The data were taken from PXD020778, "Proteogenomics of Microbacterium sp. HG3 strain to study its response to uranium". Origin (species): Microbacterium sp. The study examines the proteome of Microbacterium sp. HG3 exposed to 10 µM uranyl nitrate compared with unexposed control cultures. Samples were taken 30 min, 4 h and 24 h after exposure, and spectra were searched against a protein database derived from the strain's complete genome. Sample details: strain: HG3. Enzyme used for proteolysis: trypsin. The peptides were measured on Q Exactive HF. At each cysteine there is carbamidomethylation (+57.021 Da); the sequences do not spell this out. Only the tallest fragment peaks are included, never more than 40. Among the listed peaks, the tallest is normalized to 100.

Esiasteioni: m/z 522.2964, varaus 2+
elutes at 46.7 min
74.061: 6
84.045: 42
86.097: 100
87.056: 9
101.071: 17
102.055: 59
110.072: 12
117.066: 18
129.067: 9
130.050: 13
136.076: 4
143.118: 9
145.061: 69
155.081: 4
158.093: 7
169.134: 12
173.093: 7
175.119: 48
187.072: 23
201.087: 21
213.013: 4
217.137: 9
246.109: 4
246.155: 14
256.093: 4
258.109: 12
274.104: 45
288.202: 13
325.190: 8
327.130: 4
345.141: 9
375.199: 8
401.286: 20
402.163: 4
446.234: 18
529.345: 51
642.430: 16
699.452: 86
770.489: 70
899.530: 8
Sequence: SGEAGIQLLR
Assignment confidence: 0.99
Molecular formula: C44H78N14O15 | Share of listed intensity explained: 86% | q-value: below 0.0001 | Observed mass: 1042.578 Da | Order not shown by the fragments: S1-G2
Explained peaks: 175.119 (y1), 288.202 (y2), 401.286 (y3), 529.345 (y4), 642.430 (y5), 699.452 (y6), 770.489 (y7), 899.530 (y8), 145.061 (b2), 274.104 (b3), 345.141 (b4), 402.163 (b5), 158.093 (y1-NH3), 256.093 (b3-H2O), 327.130 (b4-H2O), 117.066 (a2), 246.109 (a3), 129.067 (internal AG), 173.093 (internal EA-CO), 187.072 (internal GE), 201.087 (internal EA), 258.109 (internal GEA), 84.045 (immonium E-H2O), 86.097 (immonium L/I), 101.071 (immonium Q), 102.055 (immonium E)